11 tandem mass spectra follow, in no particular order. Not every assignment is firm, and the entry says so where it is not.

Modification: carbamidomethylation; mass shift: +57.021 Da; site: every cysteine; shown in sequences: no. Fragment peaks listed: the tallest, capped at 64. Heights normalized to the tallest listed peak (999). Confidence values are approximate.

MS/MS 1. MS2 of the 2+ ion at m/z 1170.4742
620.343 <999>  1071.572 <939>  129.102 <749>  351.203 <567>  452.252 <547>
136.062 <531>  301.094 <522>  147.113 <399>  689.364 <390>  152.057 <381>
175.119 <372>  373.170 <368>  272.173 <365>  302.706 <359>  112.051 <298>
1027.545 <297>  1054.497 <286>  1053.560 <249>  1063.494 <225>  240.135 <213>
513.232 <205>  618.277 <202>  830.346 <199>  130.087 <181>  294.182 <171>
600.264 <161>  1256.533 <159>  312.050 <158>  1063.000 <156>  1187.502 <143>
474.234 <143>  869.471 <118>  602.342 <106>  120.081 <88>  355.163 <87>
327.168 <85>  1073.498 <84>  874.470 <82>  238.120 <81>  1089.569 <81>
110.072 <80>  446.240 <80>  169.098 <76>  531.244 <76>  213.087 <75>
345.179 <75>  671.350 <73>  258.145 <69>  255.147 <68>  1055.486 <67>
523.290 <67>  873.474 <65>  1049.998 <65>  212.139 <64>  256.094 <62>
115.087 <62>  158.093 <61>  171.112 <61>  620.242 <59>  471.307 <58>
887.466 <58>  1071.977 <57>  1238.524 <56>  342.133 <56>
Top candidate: none found

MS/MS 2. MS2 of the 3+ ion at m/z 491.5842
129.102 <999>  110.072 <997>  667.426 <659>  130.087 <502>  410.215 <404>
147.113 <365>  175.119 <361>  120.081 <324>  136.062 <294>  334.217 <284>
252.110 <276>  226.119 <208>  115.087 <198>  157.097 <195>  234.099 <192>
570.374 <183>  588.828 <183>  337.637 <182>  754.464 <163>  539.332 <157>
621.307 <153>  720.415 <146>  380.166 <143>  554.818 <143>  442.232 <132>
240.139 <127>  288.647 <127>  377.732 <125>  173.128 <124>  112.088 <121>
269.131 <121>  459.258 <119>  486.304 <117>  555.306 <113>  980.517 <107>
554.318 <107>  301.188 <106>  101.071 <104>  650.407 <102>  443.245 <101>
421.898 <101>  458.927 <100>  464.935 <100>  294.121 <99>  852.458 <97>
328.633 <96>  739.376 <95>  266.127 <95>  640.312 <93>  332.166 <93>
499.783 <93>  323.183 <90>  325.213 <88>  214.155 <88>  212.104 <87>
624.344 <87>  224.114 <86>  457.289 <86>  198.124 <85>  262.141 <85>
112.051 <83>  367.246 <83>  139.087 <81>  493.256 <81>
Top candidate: S[Phospho]PRSPNSPLRGPK (uncertain); SPRS[Phospho]PNSPLRGPK (outside chance)
The doubt is over which residue is modified.
Peak assignments for the leading candidate: 112.088 = immonium R-NH3 | 129.102 = y1-H2O | 130.087 = y1-NH3 | 147.113 = y1 | 294.121 = b5-H2O++ | 301.188 = y3 | 323.183 = b3-H3PO4 | 334.217 = y6++ | 367.246 = PLR internal | 377.732 = y7++ | 410.215 = b4-H3PO4 | 457.289 = y4 | 458.927 = precursor-H3PO4+++ | 459.258 = precursor-H3PO4+++ iso1 | 570.374 = y5 | 621.307 = b6-H3PO4 | 667.426 = y6 | 754.464 = y7

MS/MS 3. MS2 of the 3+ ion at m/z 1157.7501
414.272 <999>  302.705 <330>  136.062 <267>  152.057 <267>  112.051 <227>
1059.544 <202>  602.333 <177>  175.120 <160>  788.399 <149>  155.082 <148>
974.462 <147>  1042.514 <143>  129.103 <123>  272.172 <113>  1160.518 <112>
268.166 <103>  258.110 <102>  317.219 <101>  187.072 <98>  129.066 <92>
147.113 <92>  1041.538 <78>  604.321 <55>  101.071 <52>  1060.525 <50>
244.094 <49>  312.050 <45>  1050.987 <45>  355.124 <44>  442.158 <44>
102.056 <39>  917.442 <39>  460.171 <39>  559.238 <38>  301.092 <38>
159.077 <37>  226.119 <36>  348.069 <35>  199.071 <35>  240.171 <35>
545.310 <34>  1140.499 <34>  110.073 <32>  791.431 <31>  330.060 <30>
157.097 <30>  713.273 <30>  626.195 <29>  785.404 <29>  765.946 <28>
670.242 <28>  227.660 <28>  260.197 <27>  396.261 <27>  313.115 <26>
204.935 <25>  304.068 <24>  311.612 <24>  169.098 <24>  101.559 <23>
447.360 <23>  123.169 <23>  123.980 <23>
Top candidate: unidentified

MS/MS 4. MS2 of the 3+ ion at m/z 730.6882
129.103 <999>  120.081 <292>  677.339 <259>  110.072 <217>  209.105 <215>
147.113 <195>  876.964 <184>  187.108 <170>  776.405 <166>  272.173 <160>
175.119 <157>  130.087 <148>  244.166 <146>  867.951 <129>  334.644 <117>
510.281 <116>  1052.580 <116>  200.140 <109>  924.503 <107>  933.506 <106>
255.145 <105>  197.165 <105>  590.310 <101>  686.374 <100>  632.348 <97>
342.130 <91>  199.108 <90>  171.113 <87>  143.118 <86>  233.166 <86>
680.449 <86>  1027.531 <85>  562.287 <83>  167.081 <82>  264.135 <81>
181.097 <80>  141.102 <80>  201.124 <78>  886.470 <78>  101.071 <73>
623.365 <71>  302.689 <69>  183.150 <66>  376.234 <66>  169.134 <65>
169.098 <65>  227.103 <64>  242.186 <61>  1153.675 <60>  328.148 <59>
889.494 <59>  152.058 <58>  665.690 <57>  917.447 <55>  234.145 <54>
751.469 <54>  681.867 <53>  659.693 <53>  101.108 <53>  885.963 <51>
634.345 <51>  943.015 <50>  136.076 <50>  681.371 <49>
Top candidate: unassigned

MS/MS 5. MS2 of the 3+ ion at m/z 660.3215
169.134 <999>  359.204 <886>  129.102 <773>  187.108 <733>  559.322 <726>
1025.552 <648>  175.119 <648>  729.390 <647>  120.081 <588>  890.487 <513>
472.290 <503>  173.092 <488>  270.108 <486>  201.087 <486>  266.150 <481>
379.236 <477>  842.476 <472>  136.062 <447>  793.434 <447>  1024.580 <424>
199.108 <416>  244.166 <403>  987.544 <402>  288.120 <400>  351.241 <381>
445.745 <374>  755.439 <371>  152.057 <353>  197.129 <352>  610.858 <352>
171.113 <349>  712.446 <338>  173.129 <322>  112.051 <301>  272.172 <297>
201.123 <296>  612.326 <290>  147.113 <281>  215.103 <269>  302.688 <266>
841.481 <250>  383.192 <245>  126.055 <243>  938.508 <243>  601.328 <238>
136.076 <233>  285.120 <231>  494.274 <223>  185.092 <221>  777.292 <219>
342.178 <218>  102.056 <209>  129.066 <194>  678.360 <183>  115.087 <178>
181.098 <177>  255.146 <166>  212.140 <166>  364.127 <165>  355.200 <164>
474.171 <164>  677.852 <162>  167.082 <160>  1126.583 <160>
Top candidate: AESLLGSPTSGGS[Phospho]PVSLSPR (favoured); AESLLGSPTS[Phospho]GGSPVSLSPR (outside chance)
The doubt is over which residue is modified.
Peak assignments for the leading candidate: 102.056 = immonium E | 173.092 = a2 | 175.119 = y1 | 201.087 = b2 | 255.146 = y2-NH3 | 270.108 = b3-H2O | 272.172 = y2 | 288.120 = b3 | 342.178 = y3-NH3 | 355.200 = LGSP internal | 359.204 = y3 | 364.127 = S[Phospho]PV internal | 383.192 = b4-H2O | 472.290 = y4 | 559.322 = y5 | 612.326 = y13-H3PO4++ | 755.439 = y7 | 938.508 = y10-H3PO4 | 1126.583 = y12-H3PO4

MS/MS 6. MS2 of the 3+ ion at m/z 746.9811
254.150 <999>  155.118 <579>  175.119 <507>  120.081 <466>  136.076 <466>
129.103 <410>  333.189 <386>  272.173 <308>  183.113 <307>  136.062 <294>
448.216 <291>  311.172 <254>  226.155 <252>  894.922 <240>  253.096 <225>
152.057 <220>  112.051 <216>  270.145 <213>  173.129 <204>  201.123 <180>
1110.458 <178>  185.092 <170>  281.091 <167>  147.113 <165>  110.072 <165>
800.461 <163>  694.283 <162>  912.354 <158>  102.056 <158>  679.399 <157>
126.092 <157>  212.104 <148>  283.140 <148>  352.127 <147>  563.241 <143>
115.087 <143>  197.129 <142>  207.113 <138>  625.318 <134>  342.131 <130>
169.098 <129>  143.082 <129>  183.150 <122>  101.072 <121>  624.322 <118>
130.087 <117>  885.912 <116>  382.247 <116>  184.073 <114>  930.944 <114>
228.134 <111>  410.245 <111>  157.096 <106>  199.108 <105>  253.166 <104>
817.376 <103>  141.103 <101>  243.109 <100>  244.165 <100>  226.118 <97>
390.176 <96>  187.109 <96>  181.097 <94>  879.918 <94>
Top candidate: no peptide assigned

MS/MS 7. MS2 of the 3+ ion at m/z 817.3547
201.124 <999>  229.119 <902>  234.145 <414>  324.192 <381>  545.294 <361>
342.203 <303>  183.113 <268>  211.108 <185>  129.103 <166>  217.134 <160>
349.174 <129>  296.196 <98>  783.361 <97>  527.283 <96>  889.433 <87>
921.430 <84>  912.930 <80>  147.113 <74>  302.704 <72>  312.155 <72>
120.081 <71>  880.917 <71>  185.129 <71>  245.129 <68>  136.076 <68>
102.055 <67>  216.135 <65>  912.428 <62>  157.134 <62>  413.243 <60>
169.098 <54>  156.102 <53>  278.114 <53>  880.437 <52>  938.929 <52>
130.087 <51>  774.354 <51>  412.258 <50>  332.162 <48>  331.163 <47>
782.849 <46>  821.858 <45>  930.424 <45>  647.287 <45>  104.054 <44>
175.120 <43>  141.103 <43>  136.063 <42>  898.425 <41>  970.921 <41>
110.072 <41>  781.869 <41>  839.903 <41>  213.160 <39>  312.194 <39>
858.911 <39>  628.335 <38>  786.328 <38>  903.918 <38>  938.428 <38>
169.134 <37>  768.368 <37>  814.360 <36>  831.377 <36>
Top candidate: EVLAPFSM[Oxidation]S[Phospho]HTNGRTT[Phospho]PVDSK (outside chance); EVLAPFS[Phospho]M[Oxidation]SHTNGRTT[Phospho]PVDSK (outside chance); EVLAPFSM[Oxidation]SHT[Phospho]NGRTT[Phospho]PVDSK (outside chance); EVLAPFSM[Oxidation]SHTNGRT[Phospho]T[Phospho]PVDSK (outside chance)
The doubt is over which residue is modified.
Peak assignments for the leading candidate: 102.055 = a1 | 104.054 = immonium M | 110.072 = immonium H | 120.081 = immonium F | 129.103 = y1-H2O | 130.087 = y1-NH3 | 141.103 = AP-CO internal | 147.113 = y1 | 157.134 = LA-CO internal | 169.098 = AP internal | 185.129 = LA internal | 201.124 = a2 | 211.108 = b2-H2O | 213.160 = VL internal | 216.135 = y2-H2O | 217.134 = PF-CO internal | 229.119 = b2 | 234.145 = y2 | 245.129 = PF internal | 312.155 = PVD internal | 324.192 = b3-H2O | 331.163 = y3-H2O | 332.162 = PFS internal | 342.203 = b3 | 349.174 = y3 | 413.243 = b4 | 527.283 = y5-H2O | 545.294 = y5 | 628.335 = y6-H3PO4

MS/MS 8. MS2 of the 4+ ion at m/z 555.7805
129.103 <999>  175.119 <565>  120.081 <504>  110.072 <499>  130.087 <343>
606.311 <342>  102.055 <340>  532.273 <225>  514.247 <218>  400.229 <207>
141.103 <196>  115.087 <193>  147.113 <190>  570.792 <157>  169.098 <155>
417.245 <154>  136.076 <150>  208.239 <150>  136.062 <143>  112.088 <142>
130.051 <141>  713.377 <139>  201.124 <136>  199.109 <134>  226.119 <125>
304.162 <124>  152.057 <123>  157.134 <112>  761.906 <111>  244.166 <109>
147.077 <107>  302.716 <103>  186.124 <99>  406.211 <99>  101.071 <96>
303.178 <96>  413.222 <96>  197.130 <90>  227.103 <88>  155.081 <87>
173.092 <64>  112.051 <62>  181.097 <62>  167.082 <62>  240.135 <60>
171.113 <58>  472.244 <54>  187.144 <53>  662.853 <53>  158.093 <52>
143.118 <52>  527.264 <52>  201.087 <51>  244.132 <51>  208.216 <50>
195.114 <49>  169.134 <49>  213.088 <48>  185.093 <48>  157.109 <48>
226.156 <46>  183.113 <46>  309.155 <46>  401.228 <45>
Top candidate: KDDKIPTIAISDREAS[Phospho]PAGR (probable); KDDKIPTIAIS[Phospho]DREASPAGR (outside chance)
The doubt is over which residue is modified.
Mods: phosphorylation on S16 | Formula: C90H155N28O35P
Peak assignments for the leading candidate: 102.055 = immonium E | 112.088 = immonium R-NH3 | 157.109 = y1-H2O | 158.093 = y1-NH3 | 175.119 = y1 | 226.119 = b2-H2O | 227.103 = b2-NH3 | 244.132 = b2 | 303.178 = y3 | 400.229 = y4 | 401.228 = y4 iso1 | 413.222 = y8-H3PO4++ | 472.244 = DDKI internal | 514.247 = y10-H3PO4++ | 570.792 = y11-H3PO4++ | 606.311 = y12-H3PO4++ | 662.853 = y13-H3PO4++ | 713.377 = y14-H3PO4++ | 761.906 = y15-H3PO4++

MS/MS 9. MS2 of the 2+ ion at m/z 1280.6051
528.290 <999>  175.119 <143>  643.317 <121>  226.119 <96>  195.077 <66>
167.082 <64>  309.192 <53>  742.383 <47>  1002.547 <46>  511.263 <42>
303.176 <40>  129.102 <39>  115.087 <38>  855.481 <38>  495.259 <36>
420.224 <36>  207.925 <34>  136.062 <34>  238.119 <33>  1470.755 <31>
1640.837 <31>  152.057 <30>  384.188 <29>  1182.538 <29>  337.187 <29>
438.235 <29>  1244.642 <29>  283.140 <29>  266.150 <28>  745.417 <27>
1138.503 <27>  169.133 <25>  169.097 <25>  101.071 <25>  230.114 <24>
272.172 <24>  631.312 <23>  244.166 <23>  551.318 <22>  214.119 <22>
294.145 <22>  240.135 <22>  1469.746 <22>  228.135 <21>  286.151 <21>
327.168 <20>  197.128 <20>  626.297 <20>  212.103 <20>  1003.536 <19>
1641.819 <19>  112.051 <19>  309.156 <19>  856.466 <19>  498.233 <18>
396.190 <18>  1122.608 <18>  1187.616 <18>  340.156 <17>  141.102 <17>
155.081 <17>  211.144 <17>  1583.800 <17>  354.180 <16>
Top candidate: no confident match

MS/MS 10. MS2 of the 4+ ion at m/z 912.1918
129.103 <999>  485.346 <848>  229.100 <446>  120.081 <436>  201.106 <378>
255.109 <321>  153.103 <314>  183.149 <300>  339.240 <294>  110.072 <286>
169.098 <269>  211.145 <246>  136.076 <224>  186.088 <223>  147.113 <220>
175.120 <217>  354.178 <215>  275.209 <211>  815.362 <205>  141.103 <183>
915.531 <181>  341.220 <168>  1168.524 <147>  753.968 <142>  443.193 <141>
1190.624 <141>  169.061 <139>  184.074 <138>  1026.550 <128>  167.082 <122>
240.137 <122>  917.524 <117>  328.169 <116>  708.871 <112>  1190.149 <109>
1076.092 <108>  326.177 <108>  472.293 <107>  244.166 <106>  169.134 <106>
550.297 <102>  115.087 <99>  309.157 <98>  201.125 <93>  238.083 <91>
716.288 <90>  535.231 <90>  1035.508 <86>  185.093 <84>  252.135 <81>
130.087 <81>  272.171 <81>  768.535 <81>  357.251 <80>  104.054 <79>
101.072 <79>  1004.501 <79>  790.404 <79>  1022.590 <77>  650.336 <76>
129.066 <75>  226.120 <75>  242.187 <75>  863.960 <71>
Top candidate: unknown

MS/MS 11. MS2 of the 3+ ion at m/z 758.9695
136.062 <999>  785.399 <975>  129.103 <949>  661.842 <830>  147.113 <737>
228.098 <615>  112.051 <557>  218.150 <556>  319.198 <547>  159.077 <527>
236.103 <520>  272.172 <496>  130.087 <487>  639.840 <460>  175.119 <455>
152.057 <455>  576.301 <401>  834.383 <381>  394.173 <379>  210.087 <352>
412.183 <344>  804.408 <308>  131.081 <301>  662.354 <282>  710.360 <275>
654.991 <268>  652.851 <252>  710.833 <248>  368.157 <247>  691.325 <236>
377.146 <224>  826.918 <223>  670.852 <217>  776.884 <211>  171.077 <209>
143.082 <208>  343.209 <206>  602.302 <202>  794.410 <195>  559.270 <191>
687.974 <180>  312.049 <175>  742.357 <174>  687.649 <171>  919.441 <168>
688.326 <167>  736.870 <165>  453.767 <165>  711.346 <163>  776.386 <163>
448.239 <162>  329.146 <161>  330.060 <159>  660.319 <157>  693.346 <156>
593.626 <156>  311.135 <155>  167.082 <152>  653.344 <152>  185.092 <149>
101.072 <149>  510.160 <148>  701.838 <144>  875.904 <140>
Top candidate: TGS[Phospho]TT[Phospho]PSAGRS[Phospho]LDLDQETAK (favoured); TGS[Phospho]TT[Phospho]PS[Phospho]AGRSLDLDQETAK (outside chance)
The doubt is over which residue is modified.
Peak assignments for the leading candidate: 101.072 = immonium Q | 129.103 = y1-H2O | 130.087 = y1-NH3 | 131.081 = a2 | 147.113 = y1 | 159.077 = b2 | 218.150 = y2 | 228.098 = b3-H3PO4 | 319.198 = y3 | 329.146 = b4-H3PO4 | 448.239 = y4 | 510.160 = b5-H3PO4 | 559.270 = y5-NH3 | 576.301 = y5 | 691.325 = y6 | 693.346 = y13-H3PO4++ | 736.870 = y14-H3PO4++ | 742.357 = y13++ | 785.399 = y15-H3PO4++ | 804.408 = y7 | 834.383 = y15++ | 875.904 = y16-H3PO4++ | 919.441 = y8

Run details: Derived from Neurospora crassa. Instrument for these spectra: Q Exactive.